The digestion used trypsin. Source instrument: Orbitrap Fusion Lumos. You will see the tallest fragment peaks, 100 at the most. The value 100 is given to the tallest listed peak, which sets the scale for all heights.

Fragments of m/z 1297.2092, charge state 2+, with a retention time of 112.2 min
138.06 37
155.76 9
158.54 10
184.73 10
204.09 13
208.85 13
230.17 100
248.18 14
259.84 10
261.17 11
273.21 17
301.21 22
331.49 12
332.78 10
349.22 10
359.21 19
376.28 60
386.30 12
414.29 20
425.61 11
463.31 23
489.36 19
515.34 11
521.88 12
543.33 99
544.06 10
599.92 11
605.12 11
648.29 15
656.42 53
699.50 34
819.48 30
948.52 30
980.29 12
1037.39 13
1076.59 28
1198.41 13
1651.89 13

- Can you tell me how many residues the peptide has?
  Length: 19 residues.

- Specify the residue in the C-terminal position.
  K = lysine.

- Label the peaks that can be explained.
  376.28 [y1 +K[TMT6plex]], 489.36 [y2 +L], 699.50 [y4 +PL], 301.21 [b1 +[TMT6plex]-A], 414.29 [b2 +I], 543.33 [b3 +E], 656.42 [b4 +I], 819.48 [b5 +Y], 948.52 [b6 +E], 1076.59 [b7 +Q], 273.21 [a1], 386.30 [a2], 515.34 [a3], 230.17 [tag ion]

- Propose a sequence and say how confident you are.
  [TMT6plex]-AIEIYEQVGANTM[Oxidation]DNPLLK[TMT6plex] 0.99

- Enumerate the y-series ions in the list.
  y1, y2 and y4.

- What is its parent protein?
  Beta-soluble NSF attachment protein (Napb, P28663), residues 181 to 199.